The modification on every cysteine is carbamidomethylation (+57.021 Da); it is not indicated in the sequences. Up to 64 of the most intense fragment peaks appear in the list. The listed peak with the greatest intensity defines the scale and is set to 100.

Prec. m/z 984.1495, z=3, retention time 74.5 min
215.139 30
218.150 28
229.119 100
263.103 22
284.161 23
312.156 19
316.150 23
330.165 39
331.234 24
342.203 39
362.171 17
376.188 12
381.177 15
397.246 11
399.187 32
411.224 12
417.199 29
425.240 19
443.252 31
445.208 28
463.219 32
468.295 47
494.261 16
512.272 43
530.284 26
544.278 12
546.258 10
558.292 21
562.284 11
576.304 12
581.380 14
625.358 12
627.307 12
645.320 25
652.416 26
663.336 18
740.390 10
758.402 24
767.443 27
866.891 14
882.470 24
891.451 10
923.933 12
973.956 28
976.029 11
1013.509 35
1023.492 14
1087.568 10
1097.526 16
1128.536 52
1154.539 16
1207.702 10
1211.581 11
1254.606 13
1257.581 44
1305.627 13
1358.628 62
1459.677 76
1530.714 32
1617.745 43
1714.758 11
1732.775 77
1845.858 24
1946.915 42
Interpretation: IDLTSLDFVTIDSATTEDMDDALHIAK
Confidence: 99%
Mods: none
Calculated monoisotopic mass: 2949.4165 Da
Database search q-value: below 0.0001
Source protein: Exoribonuclease 2 (rnb, Q7N4F5)
Species: Photorhabdus laumondii
Residues the ladder does not order: I1-D2, A26-K27
Peak assignments: int(LT) at 215.139; y2 at 218.150; b2 at 229.119; int(DF) at 263.103; int(DLT-H2O) at 312.156; int(SLD) at 316.150; int(DLT) at 330.165; y3 at 331.234; b3 at 342.203; int(DFV) at 362.171; int(LDF) at 376.188; int(DLTS) at 417.199; b4-H2O at 425.240; b4 at 443.252; int(SLDF) at 463.219; y4 at 468.295; b5-H2O at 512.272; b5 at 530.284; y5 at 581.380; b6-H2O at 625.358; y6 at 652.416; b7-H2O at 740.390; b7 at 758.402; y7 at 767.443; y16++ at 866.891; y8 at 882.470; y18++ at 973.956; y9 at 1013.509; y19++ at 1023.492; b10-H2O at 1087.568; y10 at 1128.536; y21++ at 1154.539; y23++ at 1254.606; y11 at 1257.581; y12 at 1358.628; y13 at 1459.677; y14 at 1530.714; y15 at 1617.745; y16-H2O at 1714.758; y16 at 1732.775; y17 at 1845.858; y18 at 1946.915

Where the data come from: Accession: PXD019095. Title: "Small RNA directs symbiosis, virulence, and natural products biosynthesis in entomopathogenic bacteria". The sample analysed here came from Photorhabdus laumondii. Proteolysis was carried out with trypsin. Data were collected on Q Exactive.